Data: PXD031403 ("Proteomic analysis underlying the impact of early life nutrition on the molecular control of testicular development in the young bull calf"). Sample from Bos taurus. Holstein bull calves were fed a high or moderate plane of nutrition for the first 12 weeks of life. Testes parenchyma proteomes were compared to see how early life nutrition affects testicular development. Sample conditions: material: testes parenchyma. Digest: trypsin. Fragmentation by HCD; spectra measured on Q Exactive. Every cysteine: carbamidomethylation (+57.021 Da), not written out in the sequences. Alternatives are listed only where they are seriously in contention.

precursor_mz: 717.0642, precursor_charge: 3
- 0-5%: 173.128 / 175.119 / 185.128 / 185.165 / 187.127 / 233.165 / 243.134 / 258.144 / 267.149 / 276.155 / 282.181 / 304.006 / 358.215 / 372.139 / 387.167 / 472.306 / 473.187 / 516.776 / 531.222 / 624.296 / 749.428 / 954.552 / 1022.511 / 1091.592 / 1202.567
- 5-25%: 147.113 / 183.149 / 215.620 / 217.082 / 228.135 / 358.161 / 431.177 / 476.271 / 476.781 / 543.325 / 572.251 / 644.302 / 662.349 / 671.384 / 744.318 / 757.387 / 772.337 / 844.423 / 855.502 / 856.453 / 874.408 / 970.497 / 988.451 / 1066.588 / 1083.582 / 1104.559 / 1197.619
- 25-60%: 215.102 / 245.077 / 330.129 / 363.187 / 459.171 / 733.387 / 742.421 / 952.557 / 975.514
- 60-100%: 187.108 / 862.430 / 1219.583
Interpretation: TYHELLVNLNPIAQPLASR - firm
PTMs: none | Mass error: +0.8 ppm | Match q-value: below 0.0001 | Organism: Bos taurus | Neutral mass: 2148.171 Da | Order taken from the database: T1-E4, P15-S18
Fragment annotation:
mz,ion
175.119,y1
543.325,y5
671.384,y6
742.421,y7
855.502,y8
952.557,y9
476.781,y9(2+)
1066.588,y10
531.222,b4
644.302,b5
757.387,b6
856.453,b7
970.497,b8
1083.582,b9
1197.619,b10
Probably co-isolated: DVDEIEAWISEK (2+, m/z 717.34): y1 147.113, b2 215.102, y2 276.155, b3 330.129, y3 363.187, b4 459.171, y4 476.271, b5 572.251, y5 662.349, y6 733.387, b7 772.337, y7 862.430, y8 975.514, y9 1104.559, y10 1219.583